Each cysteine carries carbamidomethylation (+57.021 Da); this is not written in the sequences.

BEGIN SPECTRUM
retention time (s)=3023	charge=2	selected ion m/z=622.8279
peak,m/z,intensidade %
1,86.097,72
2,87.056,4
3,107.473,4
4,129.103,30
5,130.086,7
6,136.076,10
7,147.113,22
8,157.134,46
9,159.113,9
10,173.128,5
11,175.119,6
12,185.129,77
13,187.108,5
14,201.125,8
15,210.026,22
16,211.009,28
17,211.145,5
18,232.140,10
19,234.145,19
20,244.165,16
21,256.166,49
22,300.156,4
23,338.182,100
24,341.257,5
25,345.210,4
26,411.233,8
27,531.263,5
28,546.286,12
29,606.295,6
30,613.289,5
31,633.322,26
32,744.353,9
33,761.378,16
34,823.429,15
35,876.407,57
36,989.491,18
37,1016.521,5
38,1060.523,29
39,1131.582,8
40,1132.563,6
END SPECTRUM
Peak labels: 185.129 b2, 86.097 imm. L/I, 876.407 y8, 256.166 b3, 157.134 a2, 129.103 y1-H2O, 1060.523 y10, 147.113 y1, 234.145 y2, 989.491 y9, 130.086 y1-NH3, 87.056 imm. N
Suggested sequence: IAAIQPNSTDSK, 98%
Mods: none
Elemental formula: C52H89N15O20
Cleavages seen: 5 of 11
Neutral mass: 1243.641 Da

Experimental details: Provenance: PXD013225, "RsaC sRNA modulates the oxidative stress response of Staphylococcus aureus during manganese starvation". Sample species: Staphylococcus aureus. Sample details: material: cytoplasmic proteins; method: label-free nanoLC-MS/MS. enzyme=trypsin.